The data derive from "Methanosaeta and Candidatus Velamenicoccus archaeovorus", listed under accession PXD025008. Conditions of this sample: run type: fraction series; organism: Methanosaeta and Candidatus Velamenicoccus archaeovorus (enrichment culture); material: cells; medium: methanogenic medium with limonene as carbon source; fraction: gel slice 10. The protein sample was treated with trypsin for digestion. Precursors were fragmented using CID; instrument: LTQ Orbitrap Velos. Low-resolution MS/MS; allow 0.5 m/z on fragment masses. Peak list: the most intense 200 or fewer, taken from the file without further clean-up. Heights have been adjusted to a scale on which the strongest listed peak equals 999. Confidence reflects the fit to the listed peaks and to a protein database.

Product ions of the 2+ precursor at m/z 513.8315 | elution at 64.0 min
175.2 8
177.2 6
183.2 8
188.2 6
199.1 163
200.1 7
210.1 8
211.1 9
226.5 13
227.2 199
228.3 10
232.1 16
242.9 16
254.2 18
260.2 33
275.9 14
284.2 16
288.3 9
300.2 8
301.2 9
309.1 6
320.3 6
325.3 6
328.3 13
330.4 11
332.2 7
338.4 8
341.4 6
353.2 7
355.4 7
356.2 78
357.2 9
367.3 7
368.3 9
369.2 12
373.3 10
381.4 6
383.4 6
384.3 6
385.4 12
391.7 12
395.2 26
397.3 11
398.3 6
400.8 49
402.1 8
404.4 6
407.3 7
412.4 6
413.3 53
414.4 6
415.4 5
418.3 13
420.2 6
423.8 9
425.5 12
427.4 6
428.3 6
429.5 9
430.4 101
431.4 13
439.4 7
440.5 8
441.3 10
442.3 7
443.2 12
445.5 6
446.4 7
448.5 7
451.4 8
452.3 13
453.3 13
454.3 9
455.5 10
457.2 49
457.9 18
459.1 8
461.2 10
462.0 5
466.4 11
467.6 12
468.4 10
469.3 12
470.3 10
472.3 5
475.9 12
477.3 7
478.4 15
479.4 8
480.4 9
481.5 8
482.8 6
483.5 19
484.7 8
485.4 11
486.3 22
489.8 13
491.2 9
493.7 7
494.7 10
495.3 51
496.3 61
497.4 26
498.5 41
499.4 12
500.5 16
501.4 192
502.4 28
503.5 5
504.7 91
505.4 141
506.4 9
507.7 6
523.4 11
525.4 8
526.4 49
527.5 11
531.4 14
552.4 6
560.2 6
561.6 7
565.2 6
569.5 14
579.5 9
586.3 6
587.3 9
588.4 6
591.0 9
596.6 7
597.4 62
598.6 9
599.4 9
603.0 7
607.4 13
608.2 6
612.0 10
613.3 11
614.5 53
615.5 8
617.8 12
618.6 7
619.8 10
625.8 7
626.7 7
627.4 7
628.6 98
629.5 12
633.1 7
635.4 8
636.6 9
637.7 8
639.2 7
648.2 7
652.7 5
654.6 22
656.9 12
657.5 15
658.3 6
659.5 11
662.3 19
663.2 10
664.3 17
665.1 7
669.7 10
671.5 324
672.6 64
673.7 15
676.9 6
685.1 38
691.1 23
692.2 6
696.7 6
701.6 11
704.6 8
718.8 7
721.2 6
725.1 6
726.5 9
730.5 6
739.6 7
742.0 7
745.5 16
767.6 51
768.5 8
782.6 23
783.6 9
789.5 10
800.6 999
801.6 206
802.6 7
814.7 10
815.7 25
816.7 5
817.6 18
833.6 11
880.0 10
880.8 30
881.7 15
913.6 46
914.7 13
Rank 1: LLEGIAGILK (99%)
Elemental formula: C48H87N11O13; Mass error: -0.0 ppm; Neutral mass: 1025.648 Da
What each peak is: a2 = 199.1 | b2 = 227.2 | y2 = 260.2 | b3 = 356.2 | b3 M+1 = 357.2 | b4-H2O = 395.2 | y8(2+) = 400.8 | y4 = 430.4 | y4 M+1 = 431.4 | a5 = 498.5 | y5 = 501.4 | y5 M+1 = 502.4 | p-H2O(2+) = 504.7 | b5 = 526.4 | b5 M+1 = 527.5 | y6 = 614.5 | y6 M+1 = 615.5 | y7 = 671.5 | y7 M+1 = 672.6 | b8 = 767.6 | b8 M+1 = 768.5 | y8-H2O = 782.6 | y8-H2O M+1 = 783.6 | y8 = 800.6 | y8 M+1 = 801.6 | y9 = 913.6 | y9 M+1 = 914.7